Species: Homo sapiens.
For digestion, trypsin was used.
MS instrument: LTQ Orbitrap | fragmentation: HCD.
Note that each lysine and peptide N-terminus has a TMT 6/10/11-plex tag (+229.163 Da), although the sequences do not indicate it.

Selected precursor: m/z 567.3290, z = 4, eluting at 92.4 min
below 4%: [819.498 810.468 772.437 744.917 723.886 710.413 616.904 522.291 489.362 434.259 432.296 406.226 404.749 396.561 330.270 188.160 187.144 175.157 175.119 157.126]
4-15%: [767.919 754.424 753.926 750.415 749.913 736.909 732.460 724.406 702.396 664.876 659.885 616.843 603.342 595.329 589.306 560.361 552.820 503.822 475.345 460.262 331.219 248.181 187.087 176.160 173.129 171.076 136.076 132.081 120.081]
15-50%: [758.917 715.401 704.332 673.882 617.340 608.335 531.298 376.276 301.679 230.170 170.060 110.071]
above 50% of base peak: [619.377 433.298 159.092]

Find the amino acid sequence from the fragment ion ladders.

Taking the precursor at m/z 567.3290 with its charge of 4+, we get a neutral mass of 2265.287 Da.

For the y series, read from the C-terminus and start from water plus a proton (19.018):
y1 376.276: +357.258 = K(+229.16)
y2 433.298: +57.022 = G
y3 619.377: +186.079 = W
y4 732.460: +113.083 = L/I
y5 819.498: +87.038 = S
The whole peptide (MH+) lies 1446.80 above the last y ion, matching a stretch of undetermined residues

b ladder from the N-terminus, baseline proton = 1.007:
b1 331.219: +330.212 = T with the terminal +229.16
b2 460.262: +129.043 = E
b3 589.306: +129.044 = E
b4 704.332: +115.026 = D

The complement of y 819.498 lies 743.47 from b 704.332: a stretch of undetermined residues

The steps fix TEED[743.47 Da]SLWGK, where a mass stands for residues that they leave open. L = Leu or Ile.

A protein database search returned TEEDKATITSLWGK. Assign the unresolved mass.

743.47: K[+229.1629]ATIT, 743.474 by calculation
The whole peptide comes to 2265.282 Da, against 2265.287 measured.

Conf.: confident
Annotation:
m/z 376.276: y1
m/z 433.298: y2
m/z 619.377: y3
m/z 732.460: y4
m/z 819.498: y5
m/z 331.219: b1
m/z 460.262: b2
m/z 589.306: b3
m/z 704.332: b4
m/z 531.298: b5++
m/z 617.340: b7++
m/z 673.882: b8++
m/z 724.406: b9++
m/z 767.919: b10++
m/z 301.679: y3-NH3++
m/z 522.291: b5-H2O++
m/z 608.335: b7-H2O++
m/z 664.876: b8-H2O++
m/z 715.401: b9-H2O++
m/z 758.917: b10-H2O++
m/z 159.092: imm(W)
m/z 230.170: intact tag